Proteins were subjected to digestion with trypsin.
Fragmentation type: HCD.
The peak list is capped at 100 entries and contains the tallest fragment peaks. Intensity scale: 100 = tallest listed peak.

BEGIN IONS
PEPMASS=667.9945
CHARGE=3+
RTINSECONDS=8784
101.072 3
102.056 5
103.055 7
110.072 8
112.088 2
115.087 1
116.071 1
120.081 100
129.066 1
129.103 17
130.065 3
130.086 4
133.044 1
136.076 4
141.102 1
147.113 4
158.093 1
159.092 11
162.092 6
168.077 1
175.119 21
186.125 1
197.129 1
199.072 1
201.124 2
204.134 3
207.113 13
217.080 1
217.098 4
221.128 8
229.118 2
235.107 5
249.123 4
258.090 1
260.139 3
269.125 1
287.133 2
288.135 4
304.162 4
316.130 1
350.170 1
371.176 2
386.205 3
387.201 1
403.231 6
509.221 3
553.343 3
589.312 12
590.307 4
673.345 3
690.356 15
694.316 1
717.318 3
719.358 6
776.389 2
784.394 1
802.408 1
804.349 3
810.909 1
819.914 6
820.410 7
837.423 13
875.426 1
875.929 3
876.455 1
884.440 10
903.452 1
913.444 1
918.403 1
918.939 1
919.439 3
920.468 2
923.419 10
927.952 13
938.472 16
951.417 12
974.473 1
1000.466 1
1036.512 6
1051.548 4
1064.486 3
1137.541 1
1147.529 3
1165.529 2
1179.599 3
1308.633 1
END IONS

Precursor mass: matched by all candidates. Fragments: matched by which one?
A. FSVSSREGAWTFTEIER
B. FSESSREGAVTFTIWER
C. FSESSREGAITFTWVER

Chosen: C (FSESSREGAITFTWVER). b and y ion matches: 5 for A, 13 for B and 20 for C.

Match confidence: 99%
Interpreted peaks: y1 (175.119); y2 (304.162); y3 (403.231); y4 (589.312); y5 (690.356); y6 (837.423); y7 (938.472); y8 (1051.548); y10 (1179.599); y10^2+ (590.307); y11 (1308.633); y13^2+ (776.389); y14^2+ (819.914); y15^2+ (884.440); y16^2+ (927.952); b2 (235.107); b6 (694.316); b9 (951.417); b10 (1064.486); b11 (1165.529); y1-NH3 (158.093); y2-NH3 (287.133); y3-NH3 (386.205); y6-NH3 (820.410); y7-H2O (920.468); y14-H2O^2+ (810.909); y15-H2O^2+ (875.426); y15-NH3^2+ (875.929); y16-H2O^2+ (918.939); y16-NH3^2+ (919.439); b2-H2O (217.098); b11-H2O (1147.529); a2 (207.113); a9 (923.419); internal GA-CO (101.072); internal GA (129.066); internal SE-H2O (199.072); internal VE-CO (201.124); internal SE (217.080); internal TF-CO (221.128); internal VE (229.118); internal TF (249.123); internal TW-CO (260.139); internal TW (288.135); internal TFT (350.170); internal TWV (387.201); E immonium (102.056); R-NH3 immonium (112.088); F immonium (120.081); W immonium (159.092)